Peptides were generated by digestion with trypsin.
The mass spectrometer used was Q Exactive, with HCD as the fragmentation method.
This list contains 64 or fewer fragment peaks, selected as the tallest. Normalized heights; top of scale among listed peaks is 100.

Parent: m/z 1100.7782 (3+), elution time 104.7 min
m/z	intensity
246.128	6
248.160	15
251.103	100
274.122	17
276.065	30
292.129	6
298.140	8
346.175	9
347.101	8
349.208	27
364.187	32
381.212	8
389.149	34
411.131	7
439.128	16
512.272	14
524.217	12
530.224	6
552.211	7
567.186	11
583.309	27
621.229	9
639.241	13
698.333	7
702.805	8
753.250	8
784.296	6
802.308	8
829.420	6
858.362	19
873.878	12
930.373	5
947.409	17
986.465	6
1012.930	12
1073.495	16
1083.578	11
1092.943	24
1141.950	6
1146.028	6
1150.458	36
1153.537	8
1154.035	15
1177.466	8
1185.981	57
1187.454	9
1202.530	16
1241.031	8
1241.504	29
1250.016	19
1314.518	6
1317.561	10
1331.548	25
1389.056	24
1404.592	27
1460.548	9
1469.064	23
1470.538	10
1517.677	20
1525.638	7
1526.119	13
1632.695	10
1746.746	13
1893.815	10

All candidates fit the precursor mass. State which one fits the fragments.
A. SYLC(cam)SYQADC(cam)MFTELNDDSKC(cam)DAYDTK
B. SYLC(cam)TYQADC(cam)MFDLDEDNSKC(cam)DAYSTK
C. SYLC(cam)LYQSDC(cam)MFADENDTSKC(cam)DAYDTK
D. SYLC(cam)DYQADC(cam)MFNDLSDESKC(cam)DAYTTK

Answer: D, SYLC(cam)DYQADC(cam)MFNDLSDESKC(cam)DAYTTK.

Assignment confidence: 99%
Peak labels:
  248.160 y2
  349.208 y3
  512.272 y4
  583.309 y5
  698.333 y6
  858.362 y7
  986.465 y8
  1073.495 y9
  1202.530 y10
  1317.561 y11
  1404.592 y12
  702.805 y12^2
  1517.677 y13
  1632.695 y14
  1746.746 y15
  873.878 y15^2
  1893.815 y16
  947.409 y16^2
  1012.930 y17^2
  1092.943 y18^2
  1150.458 y19^2
  1185.981 y20^2
  1250.016 y21^2
  1331.548 y22^2
  1389.056 y23^2
  1469.064 y24^2
  251.103 b2
  364.187 b3
  524.217 b4
  639.241 b5
  802.308 b6
  930.373 b7
  1141.950 y19-NH3^2
  1177.466 y20-NH3^2
  1241.504 y21-NH3^2
  1460.548 y24-NH3^2
  346.175 b3-H2O
  621.229 b5-H2O
  784.296 b6-H2O
  246.128 internal LC(cam)-CO
  274.122 internal LC(cam)
  276.065 internal C(cam)D
  292.129 internal YQ
  347.101 internal ADC(cam)
  389.149 internal LC(cam)D
  439.128 internal C(cam)DY
  552.211 internal YLC(cam)D
  567.186 internal C(cam)DYQ